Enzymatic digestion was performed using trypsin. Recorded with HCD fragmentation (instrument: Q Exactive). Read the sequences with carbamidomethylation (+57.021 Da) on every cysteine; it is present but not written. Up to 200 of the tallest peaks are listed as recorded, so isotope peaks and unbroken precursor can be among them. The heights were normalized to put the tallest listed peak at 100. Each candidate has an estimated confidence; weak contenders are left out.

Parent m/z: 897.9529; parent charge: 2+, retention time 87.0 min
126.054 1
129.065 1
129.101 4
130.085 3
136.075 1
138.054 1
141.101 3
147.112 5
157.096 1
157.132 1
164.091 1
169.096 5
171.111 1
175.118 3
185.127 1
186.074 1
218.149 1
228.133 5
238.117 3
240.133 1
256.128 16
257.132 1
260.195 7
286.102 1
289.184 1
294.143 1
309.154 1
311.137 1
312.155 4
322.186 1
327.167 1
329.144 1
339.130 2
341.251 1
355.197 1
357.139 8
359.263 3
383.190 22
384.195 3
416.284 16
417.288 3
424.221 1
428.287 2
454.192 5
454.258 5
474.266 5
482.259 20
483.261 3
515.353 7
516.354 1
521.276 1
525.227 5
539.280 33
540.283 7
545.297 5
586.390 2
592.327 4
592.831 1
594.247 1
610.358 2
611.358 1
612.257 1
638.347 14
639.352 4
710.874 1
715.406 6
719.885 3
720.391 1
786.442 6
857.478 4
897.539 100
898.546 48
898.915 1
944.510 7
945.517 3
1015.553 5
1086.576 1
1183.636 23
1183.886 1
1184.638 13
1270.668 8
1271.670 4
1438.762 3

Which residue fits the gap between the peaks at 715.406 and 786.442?
The difference is 71.036, which corresponds to alanine (A), residue mass 71.037.

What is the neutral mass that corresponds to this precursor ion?
From (m/z − 1.00728) × 2 we get 1793.891 Da.

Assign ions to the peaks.
y1-H2O 129.101, y1-NH3 130.085, y1 147.112, y2 218.149, SAP-H2O internal 238.117, APA internal 240.133, SAP internal 256.128, SAP internal M+1 257.132, b3 286.102, y3 289.184, SAPA internal 327.167, a4 329.144, b4-H2O 339.130, b4 357.139, b5 454.192, y5 474.266, b6 525.227, y6 545.297, y14^2 592.327, y14^2 M+1 592.831, b7-H2O 594.247, b7 612.257, y17-H2O^2 710.874, y8 715.406, y17^2 719.885, y17^2 M+1 720.391, y9 786.442, y10 857.478, y11 944.510, y11 M+1 945.517, y12 1015.553, y13 1086.576, y14 1183.636, y14 M+1 1184.638, y15 1270.668, y15 M+1 1271.670, y17 1438.762

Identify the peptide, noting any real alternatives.
1. [Gln->pyro-Glu]-QSSAPASPAASAAGLAGQAAK (confidence 0.99)

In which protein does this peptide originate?
Calcium/calmodulin-dependent protein kinase II gamma (Camk2g, A0A286YCW8), residues 87 to 107.

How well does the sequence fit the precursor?
Expected m/z 897.9527; deviation +0.3 ppm.